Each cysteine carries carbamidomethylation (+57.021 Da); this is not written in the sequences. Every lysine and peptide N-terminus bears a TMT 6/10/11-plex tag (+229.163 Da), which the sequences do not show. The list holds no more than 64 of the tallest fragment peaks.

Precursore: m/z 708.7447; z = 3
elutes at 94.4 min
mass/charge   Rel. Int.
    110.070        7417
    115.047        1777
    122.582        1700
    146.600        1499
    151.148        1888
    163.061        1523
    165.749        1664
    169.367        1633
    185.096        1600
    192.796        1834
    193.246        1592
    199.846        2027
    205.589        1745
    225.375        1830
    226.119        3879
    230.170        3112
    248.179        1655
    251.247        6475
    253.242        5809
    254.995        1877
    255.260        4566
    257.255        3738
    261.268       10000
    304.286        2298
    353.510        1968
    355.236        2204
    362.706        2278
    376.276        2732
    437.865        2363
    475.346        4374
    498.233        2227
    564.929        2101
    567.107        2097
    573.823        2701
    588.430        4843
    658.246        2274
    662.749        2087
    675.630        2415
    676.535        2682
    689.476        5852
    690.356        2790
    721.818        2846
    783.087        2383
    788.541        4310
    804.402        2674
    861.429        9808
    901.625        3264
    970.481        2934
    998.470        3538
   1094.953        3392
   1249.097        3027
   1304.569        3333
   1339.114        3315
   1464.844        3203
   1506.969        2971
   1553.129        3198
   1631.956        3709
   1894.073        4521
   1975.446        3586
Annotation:
376.276 y1
475.346 y2
588.430 y3
689.476 y4
788.541 y5
901.625 y6
804.402 b8
861.429 b9
998.470 b10
110.070 H immonium
230.170 intact tag
ID: AGGGSSGTGHPQIVTLVK
Estimated confidence: almost certain
Formula: C87[13C]8H160N24[15N]2O28
Calculated mass: 2123.2104 Da
Precursor error: +0.9 ppm
Share of listed intensity explained: 28%
Cleavages seen: 9 of 17
From protein: Host cell factor (MGAL_10B074220, A0A8B6BJ44)
Protein positions: 217-234
Protein's organism: Mytilus galloprovincialis

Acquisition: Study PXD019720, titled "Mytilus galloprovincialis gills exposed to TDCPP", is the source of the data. The sample was taken from Mytilus galloprovincialis. The sample: run type: fraction series; material: gills; mixed conditions: control, solvent control (acetone) and TDCPP 10 µg/L at 7 and 28 days; extract: high pH reversed-phase peptide fraction; fraction: fraction 8. Digest: trypsin. Instrument of acquisition: LTQ Orbitrap Elite.